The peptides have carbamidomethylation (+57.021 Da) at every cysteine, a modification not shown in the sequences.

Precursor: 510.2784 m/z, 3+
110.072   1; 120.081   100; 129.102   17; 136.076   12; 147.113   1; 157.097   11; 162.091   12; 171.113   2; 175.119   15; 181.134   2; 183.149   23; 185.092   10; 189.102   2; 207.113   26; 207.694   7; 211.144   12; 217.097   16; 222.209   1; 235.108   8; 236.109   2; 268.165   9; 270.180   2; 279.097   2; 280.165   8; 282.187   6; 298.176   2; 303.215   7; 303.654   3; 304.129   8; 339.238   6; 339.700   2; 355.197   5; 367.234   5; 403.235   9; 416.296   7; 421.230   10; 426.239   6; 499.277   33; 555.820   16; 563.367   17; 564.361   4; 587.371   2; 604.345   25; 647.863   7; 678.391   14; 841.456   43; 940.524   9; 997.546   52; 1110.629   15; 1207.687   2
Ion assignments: 120.08 (imm. F), 129.10 (internal GV-28), 136.08 (imm. Y), 157.10 (internal GV), 171.11 (internal LG), 175.12 (y1), 183.15 (internal PL-28), 185.09 (internal SP), 207.11 (a2), 211.14 (internal PL), 217.10 (b2-18), 235.11 (b2), 268.17 (internal PLG), 270.18 (internal LGV), 279.10 (internal YD), 280.17 (internal SPL-18), 282.19 (y4^2), 298.18 (internal SPL), 303.22 (y2), 304.13 (b3-18), 339.70 (y5^2), 355.20 (internal SPLG), 367.23 (internal PLGV), 403.24 (y10^3), 416.30 (y3), 421.23 (y6^2), 499.28 (y8^2), 555.82 (y9^2), 563.37 (y4), 604.35 (y10^2), 647.86 (y11^2), 678.39 (y5), 841.46 (y6), 940.52 (y7), 997.55 (y8), 1110.63 (y9), 1207.69 (y10)
Top hit: FSSPLGVYDFIKR
Est. probability: 99%
Other candidates: -
Error: +3.1 ppm
Bonds covered: 11 of 12
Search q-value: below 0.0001

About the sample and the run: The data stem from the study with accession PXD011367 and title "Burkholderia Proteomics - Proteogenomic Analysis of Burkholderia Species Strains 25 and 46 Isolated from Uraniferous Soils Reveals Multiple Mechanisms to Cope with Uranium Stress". The sample was prepared from Burkholderia sp. H5.7(2011). Experimental condition: strain: SRS-46; genome: SAMN08567954; material: cells; treatment: uranyl nitrate; dose: 1000 µM uranium; time: 1 day; medium: 4 M medium with 0.04% yeast extract. The protease here was trypsin. For these measurements the instrument was Q Exactive.